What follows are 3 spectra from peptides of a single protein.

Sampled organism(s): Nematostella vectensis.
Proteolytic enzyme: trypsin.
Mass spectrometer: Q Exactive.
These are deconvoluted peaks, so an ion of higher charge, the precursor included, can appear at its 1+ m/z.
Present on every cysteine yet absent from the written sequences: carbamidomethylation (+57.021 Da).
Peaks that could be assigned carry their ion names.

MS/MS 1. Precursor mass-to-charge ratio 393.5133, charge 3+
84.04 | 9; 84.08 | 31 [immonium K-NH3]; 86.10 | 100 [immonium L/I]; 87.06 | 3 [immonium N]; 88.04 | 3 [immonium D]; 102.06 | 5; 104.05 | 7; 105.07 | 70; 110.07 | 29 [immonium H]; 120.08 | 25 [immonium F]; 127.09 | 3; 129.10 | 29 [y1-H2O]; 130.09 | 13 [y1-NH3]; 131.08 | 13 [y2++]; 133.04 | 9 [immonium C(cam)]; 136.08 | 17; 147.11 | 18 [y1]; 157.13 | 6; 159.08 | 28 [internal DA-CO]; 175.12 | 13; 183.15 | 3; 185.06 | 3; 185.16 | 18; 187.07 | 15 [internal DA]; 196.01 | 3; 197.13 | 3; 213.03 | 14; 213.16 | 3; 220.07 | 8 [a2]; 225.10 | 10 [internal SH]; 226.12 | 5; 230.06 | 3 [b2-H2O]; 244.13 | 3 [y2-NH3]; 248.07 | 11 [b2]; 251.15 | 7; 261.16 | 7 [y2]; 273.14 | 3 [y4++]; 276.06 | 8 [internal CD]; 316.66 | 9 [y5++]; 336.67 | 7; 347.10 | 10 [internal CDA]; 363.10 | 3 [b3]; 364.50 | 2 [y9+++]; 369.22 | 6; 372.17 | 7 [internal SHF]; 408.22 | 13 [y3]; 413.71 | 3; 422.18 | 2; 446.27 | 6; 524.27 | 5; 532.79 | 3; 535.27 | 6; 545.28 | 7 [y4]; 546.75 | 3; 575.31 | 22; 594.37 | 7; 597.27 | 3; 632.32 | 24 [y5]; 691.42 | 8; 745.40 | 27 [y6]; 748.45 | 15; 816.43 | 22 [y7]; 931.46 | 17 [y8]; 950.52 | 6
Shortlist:
1) SCDALSHFNK (near certain, 99%)

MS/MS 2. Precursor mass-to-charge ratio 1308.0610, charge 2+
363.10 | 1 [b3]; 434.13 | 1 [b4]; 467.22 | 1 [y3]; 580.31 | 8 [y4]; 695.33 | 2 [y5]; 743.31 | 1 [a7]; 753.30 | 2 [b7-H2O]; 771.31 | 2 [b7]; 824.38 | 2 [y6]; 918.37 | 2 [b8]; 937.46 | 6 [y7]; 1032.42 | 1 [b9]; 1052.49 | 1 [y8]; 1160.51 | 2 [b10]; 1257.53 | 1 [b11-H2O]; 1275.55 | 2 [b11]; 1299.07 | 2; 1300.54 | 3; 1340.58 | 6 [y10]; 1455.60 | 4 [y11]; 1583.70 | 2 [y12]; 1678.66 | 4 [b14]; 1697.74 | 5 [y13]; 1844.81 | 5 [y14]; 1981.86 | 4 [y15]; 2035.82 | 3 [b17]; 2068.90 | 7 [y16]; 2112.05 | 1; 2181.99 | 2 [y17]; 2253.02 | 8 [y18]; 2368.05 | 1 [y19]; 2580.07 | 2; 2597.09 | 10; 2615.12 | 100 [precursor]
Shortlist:
1) SCDALSHFNKDCQDIEDLYER (near certain, 99%)

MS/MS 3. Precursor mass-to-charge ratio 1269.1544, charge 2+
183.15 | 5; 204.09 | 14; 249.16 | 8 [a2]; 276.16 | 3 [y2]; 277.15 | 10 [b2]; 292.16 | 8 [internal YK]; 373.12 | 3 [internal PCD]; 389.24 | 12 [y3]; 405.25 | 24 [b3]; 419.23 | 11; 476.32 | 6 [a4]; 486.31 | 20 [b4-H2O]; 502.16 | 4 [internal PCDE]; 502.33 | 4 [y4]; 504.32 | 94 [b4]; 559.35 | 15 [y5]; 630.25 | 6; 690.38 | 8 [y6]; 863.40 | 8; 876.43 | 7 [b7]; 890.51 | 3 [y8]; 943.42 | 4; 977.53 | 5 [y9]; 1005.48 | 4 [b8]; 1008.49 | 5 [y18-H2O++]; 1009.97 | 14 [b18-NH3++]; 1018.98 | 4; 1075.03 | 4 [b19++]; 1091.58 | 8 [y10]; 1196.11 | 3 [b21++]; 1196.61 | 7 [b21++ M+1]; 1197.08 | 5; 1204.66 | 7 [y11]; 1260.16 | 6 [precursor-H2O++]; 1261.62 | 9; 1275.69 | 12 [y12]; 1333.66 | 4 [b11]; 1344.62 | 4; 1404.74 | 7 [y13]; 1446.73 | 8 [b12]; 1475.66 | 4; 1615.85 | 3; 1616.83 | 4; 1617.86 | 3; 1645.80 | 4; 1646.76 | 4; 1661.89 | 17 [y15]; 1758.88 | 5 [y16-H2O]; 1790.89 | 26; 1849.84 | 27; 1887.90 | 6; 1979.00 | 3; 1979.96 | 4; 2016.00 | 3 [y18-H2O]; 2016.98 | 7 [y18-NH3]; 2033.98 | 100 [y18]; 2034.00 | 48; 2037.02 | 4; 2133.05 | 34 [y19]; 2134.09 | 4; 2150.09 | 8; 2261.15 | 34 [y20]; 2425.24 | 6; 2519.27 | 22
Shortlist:
1) IYKVPCDEKEALNSSLMGLLEK (near certain, 99%)

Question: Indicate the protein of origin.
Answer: Rab GDP dissociation inhibitor (NEMVEDRAFT_v1g163393, A7RW44).

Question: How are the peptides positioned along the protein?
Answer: IYKVPCDEKEALNSSLMGLLEK (119-140), SCDALSHFNK (407-416), SCDALSHFNKDCQDIEDLYER (407-427).

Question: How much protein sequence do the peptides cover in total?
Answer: Of 446 residues, they cover 43 (10%).